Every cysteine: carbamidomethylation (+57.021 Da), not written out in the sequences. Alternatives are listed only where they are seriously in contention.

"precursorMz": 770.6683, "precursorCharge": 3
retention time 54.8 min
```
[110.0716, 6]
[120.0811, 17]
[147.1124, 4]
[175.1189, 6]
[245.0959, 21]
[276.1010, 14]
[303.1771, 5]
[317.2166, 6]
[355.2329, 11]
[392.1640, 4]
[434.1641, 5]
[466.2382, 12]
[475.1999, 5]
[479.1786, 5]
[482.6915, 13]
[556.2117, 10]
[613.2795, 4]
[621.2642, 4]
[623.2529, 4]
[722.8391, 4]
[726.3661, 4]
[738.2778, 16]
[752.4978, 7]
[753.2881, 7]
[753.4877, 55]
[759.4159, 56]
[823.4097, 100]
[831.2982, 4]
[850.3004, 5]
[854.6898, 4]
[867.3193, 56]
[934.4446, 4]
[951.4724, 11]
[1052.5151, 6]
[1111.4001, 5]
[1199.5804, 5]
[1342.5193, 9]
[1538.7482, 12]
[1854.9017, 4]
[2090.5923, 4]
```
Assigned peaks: 110.0716 (immonium H) | 120.0811 (immonium F) | 175.1189 (y_1) | 245.0959 (int PM(ox)) | 303.1771 (y_2) | 392.1640 (int PM(ox)F) | 434.1641 (b_8^2+) | 466.2382 (y_3) | 482.6915 (b_9^2+) | 556.2117 (b_10^2+) | 613.2795 (y_4) | 623.2529 (b_6) | 726.3661 (y_5) | 738.2778 (b_7) | 759.4159 (y_6-64) | 823.4097 (y_6) | 850.3004 (b_8-17) | 867.3193 (b_8) | 934.4446 (y_7-17) | 951.4724 (y_7) | 1052.5151 (y_8) | 1111.4001 (b_10) | 1199.5804 (y_9)
Suggested sequence: NGHNEADEPM(ox)FTQPLM(ox)YQR
Assignment confidence: firm, 99%
Also possible: none in contention
Mods: oxidation on M10 and oxidation on M16; Precursor mass error: -0.5 ppm; Matched intensity: 70%; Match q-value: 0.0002; From protein: 2-oxoglutarate dehydrogenase, mitochondrial (Ogdh2, Q95T35); Organism: Drosophila melanogaster

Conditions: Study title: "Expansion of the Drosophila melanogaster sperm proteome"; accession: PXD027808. Sample origin: Drosophila melanogaster. Proteolytic enzyme: trypsin. The instrument used was Q Exactive.